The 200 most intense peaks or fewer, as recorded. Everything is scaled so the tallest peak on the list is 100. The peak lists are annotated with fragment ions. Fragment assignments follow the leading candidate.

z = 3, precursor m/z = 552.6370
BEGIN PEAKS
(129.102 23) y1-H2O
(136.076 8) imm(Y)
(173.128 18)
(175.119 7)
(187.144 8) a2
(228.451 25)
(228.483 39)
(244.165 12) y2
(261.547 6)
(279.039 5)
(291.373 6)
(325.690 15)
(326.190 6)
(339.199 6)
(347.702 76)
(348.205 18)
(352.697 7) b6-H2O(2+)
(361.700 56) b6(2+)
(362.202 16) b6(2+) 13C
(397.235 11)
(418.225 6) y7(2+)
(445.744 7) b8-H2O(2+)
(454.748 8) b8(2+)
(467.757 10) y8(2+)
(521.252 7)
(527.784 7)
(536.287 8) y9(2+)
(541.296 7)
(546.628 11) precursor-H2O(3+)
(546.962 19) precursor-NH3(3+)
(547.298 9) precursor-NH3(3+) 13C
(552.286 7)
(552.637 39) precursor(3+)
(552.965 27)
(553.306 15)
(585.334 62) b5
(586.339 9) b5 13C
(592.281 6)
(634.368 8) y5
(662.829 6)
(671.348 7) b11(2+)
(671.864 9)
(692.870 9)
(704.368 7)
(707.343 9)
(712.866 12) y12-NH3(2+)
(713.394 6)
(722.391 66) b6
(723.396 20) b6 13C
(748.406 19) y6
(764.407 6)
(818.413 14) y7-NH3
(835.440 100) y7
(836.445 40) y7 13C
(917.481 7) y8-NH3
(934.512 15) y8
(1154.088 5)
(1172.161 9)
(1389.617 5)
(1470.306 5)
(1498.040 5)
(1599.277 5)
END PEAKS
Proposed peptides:
- TIRVDHVSNYRAPK 99%
Formula: C72H118N24O21; Calculated mass: 1654.8903 Da; Error: -0.7 ppm; Matched intensity: 61%; Bonds covered: 7 of 13; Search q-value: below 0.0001; Protein: RNA-binding motif protein, X-linked 2 (RBMX2, Q9Y388); Protein's organism: Homo sapiens

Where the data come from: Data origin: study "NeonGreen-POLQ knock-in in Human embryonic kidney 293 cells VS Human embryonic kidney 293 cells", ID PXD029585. The material is from Homo sapiens. Sample conditions: strain: HEK-293T; material: nuclear extract; extract: mNeonGreen-Trap immunoprecipitation. Peptides were generated by digestion with trypsin. Instrument: Orbitrap Exploris 480, HCD.